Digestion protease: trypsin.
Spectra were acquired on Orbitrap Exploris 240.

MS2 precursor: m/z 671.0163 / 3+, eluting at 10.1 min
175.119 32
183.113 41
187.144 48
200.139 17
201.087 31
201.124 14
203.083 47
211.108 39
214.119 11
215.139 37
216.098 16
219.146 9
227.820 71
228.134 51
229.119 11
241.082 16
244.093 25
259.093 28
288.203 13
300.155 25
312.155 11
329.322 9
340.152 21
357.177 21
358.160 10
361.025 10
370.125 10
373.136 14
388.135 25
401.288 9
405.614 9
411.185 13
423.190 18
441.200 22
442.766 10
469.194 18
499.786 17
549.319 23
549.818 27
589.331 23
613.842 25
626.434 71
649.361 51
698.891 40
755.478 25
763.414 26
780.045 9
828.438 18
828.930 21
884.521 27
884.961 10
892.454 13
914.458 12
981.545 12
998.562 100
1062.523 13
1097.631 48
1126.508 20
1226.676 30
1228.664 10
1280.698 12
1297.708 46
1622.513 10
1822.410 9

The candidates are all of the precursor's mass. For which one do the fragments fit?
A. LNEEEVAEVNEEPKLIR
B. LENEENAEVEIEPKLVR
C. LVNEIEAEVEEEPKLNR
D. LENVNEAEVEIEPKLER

It's A: LNEEEVAEVNEEPKLIR. Matched b and y ions by option: 20 for A, 5 for B, 1 for C and 5 for D.

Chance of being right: 99%
Annotation: y1 (175.12), a2 (200.14), int(AE) (201.09), int(EV-CO) (201.12), b2-NH3 (211.11), int(VN) (214.12), int(NE-CO) (216.10), b2 (228.13), int(EV) (229.12), int(EE-H2O) (241.08), int(NE) (244.09), int(EE) (259.09), y2 (288.20), int(EVA) (300.16), b3-NH3 (340.15), b3 (357.18), int(EEV) (358.16), int(EEE-H2O) (370.13), int(NEE) (373.14), int(EEE) (388.14), y3 (401.29), y7^2 (442.77), b4-NH3 (469.19), y8^2 (499.79), y9^2 (549.32), y9^2 M+1 (549.82), y10^2 (613.84), y5 (626.43), y11^2 (649.36), y12^2 (698.89), y6 (755.48), y13^2 (763.41), y7 (884.52), y15^2 (892.45), y8-NH3 (981.55), y8 (998.56), y9 (1097.63), y10 (1226.68), y11 (1297.71)